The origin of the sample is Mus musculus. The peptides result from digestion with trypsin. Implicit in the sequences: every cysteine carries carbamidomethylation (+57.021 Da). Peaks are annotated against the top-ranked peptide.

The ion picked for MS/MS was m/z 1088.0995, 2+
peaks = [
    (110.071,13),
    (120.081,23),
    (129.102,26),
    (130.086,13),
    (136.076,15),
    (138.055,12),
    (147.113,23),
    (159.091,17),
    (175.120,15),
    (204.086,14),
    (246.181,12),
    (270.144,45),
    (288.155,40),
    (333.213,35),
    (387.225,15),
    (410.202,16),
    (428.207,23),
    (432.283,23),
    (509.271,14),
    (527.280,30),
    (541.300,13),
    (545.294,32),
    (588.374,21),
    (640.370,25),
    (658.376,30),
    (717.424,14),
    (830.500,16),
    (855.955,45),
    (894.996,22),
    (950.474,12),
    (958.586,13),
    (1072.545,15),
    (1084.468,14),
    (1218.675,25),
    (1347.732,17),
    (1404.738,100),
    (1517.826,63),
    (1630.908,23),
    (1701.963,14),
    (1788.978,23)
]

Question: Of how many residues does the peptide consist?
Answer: The peptide is 21 residues long.

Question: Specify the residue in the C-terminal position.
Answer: Lysine, K.

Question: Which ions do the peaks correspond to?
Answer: y1 = 147.113; y2 = 246.181; y3 = 333.213; y4 = 432.283; y6 = 588.374; y7 = 717.424; y8 = 830.500; y9 = 958.586; y11 = 1218.675; y12 = 1347.732; y13 = 1404.738; y14 = 1517.826; y15 = 1630.908; y16 = 1701.963; y17 = 1788.978; y17^2 = 894.996; b3 = 288.155; b4 = 387.225; b6 = 545.294; b7 = 658.376; y1-H2O = 129.102; y1-NH3 = 130.086; b3-H2O = 270.144; b6-H2O = 527.280; b7-H2O = 640.370

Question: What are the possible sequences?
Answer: SSLVSALLGEMEKLEGVVSVK
Estimated confidence: 0.99

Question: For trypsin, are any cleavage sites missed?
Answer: No cut occurred after K13, so the count is 1.

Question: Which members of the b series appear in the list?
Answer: b3, b4, b6 and b7.